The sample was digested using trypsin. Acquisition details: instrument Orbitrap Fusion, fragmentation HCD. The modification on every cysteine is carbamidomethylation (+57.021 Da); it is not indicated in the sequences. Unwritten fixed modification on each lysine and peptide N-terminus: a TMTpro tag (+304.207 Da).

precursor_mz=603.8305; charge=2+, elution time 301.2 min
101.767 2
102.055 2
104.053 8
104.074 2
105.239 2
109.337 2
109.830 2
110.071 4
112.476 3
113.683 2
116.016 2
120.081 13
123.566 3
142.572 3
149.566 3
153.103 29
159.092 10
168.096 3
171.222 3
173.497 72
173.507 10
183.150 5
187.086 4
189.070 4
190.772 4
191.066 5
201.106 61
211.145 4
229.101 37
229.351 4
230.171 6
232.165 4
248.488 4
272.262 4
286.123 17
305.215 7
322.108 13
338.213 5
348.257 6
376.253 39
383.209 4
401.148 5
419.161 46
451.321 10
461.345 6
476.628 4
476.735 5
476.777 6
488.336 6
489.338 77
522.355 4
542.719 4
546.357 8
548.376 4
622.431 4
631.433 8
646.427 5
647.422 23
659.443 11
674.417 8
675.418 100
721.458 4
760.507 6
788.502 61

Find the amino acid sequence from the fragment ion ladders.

The precursor's neutral mass is 1205.646 Da, given m/z 603.8305 and charge 2+.

From the C-terminus, the y series, with water plus one proton (19.018) as its origin:
y2 191.066: +172.048 = a gap (could be D + G, in either order)
y3 322.108: +131.042 = M
y4 419.161: +97.053 = P
Interval from the last y ion to the full peptide (MH+): 787.49 = an unresolved gap

In the b series, reading runs from the N-terminus and begins at a proton (1.007):
b1 376.253: +375.246 = A with the terminal +304.21
b2 489.338: +113.085 = L/I
b3 675.418: +186.080 = W
b4 788.502: +113.084 = L/I

These steps get as far as ALWLPM[172.048 Da], leaving the gaps open. L is written for L/I.

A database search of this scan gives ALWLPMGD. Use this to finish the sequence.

172.048 = GD (calculated 172.048)
The peptide's calculated mass is 1205.644 Da.

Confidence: 99%
Fragment matches:
104.053,imm M
159.092,imm W
183.150,internal LP-28
189.070,internal MG
191.066,y2
201.106,internal PM-28
211.145,internal LP
229.101,internal PM
286.123,internal PMG
305.215,intact tag
322.108,y3
348.257,a1
376.253,b1
401.148,y4-18
419.161,y4
461.345,a2
489.338,b2
647.422,a3
675.418,b3
760.507,a4
788.502,b4